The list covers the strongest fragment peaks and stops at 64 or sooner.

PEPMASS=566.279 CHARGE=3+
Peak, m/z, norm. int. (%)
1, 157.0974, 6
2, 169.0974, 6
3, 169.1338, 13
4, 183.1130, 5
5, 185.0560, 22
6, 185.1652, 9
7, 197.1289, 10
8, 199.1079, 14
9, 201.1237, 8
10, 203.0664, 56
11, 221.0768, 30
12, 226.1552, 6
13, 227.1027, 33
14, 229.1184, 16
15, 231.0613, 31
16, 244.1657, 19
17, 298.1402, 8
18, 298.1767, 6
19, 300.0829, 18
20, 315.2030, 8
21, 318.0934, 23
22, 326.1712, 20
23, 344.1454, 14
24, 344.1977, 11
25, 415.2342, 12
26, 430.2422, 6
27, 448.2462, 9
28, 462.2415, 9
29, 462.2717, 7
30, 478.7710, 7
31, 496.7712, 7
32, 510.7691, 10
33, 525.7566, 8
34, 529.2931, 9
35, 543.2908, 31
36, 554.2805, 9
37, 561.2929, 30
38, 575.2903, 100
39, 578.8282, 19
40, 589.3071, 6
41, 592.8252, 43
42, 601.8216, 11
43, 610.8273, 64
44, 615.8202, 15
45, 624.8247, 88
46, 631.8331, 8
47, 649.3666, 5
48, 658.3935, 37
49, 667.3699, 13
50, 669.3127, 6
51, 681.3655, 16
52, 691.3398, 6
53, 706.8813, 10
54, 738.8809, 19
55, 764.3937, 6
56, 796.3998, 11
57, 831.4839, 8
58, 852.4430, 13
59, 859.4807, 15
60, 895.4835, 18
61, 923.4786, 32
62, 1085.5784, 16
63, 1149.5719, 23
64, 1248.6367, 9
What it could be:
1. VGTKRYM[Oxidation]APEVLDDS (0.99)
Mods: oxidation on M7; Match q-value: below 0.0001; Protein match: TGF-beta receptor type-1 (Tgfbr1, Q64729); Neutral mass: 1695.815 Da; Residues whose order the peaks leave open: V1-G2, T3-M7
Fragment assignments:
  575.2903 b10++
  624.8247 b11++
  203.0664 y2-H2O
  227.1027 int(PE)
  923.4786 b8
  231.0613 int(DD)
  221.0768 y2
  1149.5719 b10
  318.0934 y3-H2O
  326.1712 int(PEV)
  738.8809 b13++
  895.4835 a8
  1085.5784 b10-CH4SO
  681.3655 b12++
  229.1184 int(EV)
  859.4807 b8-CH4SO
  615.8202 b11-H2O++
  344.1454 int(LDD)
  199.1079 int(PE-CO)
  852.4430 b7
  796.3998 b14++
  344.1977 b6-H2O++
  510.7691 b9++
  462.2415 b8++
  554.2805 int(PEVLD)
  1248.6367 b11
  298.1402 int(APE)
  201.1237 int(EV-CO)
  157.0974 b2
  169.0974 int(AP)
  669.3127 int(PEVLDD)

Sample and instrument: Measurement was carried out with no protease digestion. The instrument was Q Exactive.